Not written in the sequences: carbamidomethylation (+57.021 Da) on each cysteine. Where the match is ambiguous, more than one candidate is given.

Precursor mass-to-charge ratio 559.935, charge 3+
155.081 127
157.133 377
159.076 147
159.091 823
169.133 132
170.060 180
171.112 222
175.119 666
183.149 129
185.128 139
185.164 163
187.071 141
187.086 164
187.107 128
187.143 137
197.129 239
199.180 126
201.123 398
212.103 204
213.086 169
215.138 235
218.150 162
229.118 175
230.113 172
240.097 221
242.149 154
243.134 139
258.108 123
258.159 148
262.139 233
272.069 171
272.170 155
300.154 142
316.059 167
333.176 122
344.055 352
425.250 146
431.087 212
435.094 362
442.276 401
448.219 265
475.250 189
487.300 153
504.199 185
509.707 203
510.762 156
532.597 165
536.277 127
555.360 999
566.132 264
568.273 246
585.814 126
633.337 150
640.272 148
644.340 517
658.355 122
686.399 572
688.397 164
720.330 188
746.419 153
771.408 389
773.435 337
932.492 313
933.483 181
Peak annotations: {"159.091": "imm W", "230.113": "a2", "240.097": "b2-H2O", "258.108": "b2", "262.139": "y2", "448.219": "y3", "510.762": "y8²⁺", "536.277": "y9-CH4SO²⁺", "568.273": "y9²⁺", "640.272": "b5-H2O", "644.340": "y5"}
ID: QEWVDTM[+15.9949]KPVWDK (almost certain, 99%)
Molecular formula: C76H112N18O23S
Bonds covered: 6 of 12
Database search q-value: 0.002
Protein: TRAP transporter solute receptor, DctP family (SPO2628, Q5LQ68)
Species: Ruegeria pomeroyi
Measured neutral mass: 1676.783 Da

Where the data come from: Species in the dataset: Alteromonas macleodii and Ruegeria pomeroyi DSS-3. Conditions of this sample: strain: DSS-3; material: cells; medium: acetate. enzyme=trypsin. Instrument: Orbitrap Fusion.